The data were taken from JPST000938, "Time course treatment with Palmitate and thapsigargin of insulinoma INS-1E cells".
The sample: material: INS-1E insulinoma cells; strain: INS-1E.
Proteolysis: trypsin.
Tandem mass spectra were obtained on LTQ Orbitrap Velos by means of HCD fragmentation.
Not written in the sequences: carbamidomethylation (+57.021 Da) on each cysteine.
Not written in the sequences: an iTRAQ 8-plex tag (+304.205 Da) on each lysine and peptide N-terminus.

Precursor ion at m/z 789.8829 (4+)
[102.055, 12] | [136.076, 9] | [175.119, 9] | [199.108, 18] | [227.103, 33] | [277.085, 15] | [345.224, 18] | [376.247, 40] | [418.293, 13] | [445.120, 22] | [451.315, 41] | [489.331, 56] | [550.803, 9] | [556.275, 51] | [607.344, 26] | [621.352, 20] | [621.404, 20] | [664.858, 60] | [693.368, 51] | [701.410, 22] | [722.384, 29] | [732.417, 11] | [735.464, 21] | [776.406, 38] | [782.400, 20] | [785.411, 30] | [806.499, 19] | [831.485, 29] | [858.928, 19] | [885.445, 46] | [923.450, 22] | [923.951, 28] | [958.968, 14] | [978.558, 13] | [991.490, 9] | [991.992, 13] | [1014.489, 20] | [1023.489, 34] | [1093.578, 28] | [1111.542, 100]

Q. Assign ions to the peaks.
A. y1 = 175.119, y3 = 345.224, y6 = 722.384, y7 = 885.445, y8 = 1014.489, y9 = 1111.542, y9++ = 556.275, b1 = 376.247, b2 = 489.331, b4 = 701.410, b8++ = 550.803, b9++ = 607.344, b10++ = 664.858, b11++ = 693.368, b13++ = 785.411, b14++ = 858.928, b15++ = 923.450, b16++ = 958.968, b17++ = 1023.489, b13-H2O++ = 776.406, internal EP-CO = 199.108, internal EP = 227.103, internal M[+15.9949]E = 277.085, E immonium = 102.055, Y immonium = 136.076, b15++ isotope = 923.951

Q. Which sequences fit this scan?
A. ALPN[+0.9840]GRDALDGPSM[+15.9949]EAEPEYTFEGLR (confidence 95%)

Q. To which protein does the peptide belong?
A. Plectin (Plec, P30427, Rattus norvegicus), residues 2765 to 2790; it is shared, with other genes numbering 1.

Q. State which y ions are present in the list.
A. y1, y3, y6, y7, y8 and y9.